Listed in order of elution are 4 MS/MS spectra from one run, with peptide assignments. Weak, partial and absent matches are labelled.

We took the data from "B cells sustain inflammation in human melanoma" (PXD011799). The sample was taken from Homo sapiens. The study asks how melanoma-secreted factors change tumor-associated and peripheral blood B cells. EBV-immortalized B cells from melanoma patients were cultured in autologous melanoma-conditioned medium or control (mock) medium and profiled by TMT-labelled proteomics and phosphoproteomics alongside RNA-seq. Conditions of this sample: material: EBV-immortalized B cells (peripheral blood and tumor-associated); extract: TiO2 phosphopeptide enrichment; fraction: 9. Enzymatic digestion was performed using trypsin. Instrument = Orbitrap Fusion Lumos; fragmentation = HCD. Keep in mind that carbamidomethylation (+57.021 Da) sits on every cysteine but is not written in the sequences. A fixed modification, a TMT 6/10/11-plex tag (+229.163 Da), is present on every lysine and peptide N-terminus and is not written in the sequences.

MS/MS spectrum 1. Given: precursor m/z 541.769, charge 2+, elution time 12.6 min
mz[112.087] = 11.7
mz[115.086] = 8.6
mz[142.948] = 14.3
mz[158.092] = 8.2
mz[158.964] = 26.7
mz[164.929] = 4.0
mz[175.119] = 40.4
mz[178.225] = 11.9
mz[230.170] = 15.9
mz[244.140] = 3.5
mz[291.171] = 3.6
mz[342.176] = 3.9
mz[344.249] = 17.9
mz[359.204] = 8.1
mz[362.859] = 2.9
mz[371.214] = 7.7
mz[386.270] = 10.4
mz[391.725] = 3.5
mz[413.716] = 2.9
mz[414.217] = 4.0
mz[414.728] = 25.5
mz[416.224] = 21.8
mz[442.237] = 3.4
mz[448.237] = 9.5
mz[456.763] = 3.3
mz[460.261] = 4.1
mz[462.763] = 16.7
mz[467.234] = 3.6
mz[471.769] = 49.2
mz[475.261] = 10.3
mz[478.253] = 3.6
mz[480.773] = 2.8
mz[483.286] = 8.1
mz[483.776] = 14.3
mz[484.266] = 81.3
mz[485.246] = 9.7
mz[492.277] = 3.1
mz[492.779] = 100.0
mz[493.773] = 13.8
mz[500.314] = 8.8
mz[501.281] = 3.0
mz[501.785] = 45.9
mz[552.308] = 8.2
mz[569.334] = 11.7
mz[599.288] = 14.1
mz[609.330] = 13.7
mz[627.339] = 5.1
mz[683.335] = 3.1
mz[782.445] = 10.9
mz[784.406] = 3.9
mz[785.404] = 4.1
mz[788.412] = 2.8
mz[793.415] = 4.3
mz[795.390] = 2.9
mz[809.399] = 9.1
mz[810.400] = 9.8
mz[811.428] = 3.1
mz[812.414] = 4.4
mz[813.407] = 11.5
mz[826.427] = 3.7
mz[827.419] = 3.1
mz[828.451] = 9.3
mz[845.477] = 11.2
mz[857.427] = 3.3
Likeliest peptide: RNS[+79.9663]GPSR
ID confidence: likely, 75%
Neutral mass: 1081.523 Da
Peak labels: 175.119 (y1), 359.204 (y3), 416.224 (y4), 386.270 (b1), 500.314 (b2), 158.092 (y1-NH3), 244.140 (y2-H2O), 342.176 (y3-NH3), 485.246 (y5-H3PO4), 599.288 (y6-H3PO4), 483.286 (b2-NH3), 569.334 (b3-H3PO4), 492.779 (parent-H3PO4^2), 112.087 (Imm-R-NH3), 230.170 (intact tag)

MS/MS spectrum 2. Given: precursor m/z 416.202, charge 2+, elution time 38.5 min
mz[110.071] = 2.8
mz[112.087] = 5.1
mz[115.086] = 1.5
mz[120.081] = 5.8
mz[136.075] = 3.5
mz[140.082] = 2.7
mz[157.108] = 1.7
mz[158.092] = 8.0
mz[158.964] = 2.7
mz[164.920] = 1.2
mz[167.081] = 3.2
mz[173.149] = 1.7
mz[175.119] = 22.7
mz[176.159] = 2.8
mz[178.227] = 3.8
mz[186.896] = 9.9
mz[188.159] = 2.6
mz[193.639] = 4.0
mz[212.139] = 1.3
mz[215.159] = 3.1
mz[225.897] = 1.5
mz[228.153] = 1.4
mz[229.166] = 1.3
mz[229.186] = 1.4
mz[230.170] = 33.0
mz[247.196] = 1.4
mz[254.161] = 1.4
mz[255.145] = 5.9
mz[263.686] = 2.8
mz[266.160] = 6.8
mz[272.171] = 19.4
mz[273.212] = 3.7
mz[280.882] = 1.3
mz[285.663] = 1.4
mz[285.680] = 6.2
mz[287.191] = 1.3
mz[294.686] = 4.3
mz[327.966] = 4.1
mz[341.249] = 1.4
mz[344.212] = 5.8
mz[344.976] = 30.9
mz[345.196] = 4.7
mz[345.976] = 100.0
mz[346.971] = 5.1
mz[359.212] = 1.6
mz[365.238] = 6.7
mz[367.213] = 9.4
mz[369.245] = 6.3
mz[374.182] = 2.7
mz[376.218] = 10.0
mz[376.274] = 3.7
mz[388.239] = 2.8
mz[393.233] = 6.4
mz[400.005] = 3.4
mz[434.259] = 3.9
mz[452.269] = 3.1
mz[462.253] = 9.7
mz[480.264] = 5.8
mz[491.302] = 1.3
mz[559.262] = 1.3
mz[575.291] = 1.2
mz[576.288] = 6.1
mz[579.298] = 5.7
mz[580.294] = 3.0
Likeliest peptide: not identified
Neutral mass: 830.389 Da

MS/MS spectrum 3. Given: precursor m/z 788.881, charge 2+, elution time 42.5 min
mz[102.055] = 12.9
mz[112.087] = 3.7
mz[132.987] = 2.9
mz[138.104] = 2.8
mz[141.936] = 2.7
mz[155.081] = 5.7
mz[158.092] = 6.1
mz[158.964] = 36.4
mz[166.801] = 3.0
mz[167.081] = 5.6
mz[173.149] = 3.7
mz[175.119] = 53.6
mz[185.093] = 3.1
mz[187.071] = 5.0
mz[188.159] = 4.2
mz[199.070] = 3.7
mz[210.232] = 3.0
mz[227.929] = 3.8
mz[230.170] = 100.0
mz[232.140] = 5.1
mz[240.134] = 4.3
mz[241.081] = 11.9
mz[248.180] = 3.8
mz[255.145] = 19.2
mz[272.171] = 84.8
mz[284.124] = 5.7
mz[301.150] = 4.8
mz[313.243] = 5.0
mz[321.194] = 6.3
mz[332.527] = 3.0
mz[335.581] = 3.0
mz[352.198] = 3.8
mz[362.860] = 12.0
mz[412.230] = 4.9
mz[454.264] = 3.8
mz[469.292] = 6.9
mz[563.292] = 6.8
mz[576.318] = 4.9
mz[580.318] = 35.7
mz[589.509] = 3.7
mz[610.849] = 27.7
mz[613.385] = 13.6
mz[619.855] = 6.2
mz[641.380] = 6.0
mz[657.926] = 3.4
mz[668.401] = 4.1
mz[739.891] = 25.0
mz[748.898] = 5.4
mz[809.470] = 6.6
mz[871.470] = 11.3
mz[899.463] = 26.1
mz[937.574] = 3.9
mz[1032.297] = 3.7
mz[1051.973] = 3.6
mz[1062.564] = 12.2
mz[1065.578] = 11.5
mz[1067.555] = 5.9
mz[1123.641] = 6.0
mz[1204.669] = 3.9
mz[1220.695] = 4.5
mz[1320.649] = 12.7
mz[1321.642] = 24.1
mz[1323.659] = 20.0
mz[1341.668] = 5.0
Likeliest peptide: unknown
Neutral mass: 1575.747 Da

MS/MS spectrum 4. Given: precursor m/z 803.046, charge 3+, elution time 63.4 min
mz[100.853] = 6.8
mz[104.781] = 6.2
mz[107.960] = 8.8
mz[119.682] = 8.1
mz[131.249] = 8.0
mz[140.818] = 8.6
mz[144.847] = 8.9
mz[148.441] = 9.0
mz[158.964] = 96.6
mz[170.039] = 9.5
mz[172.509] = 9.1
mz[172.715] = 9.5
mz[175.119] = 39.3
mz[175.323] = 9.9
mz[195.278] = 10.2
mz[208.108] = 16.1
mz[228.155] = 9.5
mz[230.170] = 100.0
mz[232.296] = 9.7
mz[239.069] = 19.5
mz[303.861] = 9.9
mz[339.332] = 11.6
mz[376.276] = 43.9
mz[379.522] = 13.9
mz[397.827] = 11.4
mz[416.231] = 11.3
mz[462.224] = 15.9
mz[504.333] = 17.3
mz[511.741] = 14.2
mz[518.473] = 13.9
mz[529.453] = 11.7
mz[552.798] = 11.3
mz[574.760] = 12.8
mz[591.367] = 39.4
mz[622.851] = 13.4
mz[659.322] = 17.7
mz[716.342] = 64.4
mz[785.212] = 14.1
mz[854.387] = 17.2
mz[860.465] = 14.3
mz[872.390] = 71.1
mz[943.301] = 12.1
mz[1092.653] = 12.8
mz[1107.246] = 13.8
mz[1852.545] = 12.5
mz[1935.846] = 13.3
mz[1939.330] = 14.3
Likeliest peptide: unidentified
Neutral mass: 2406.116 Da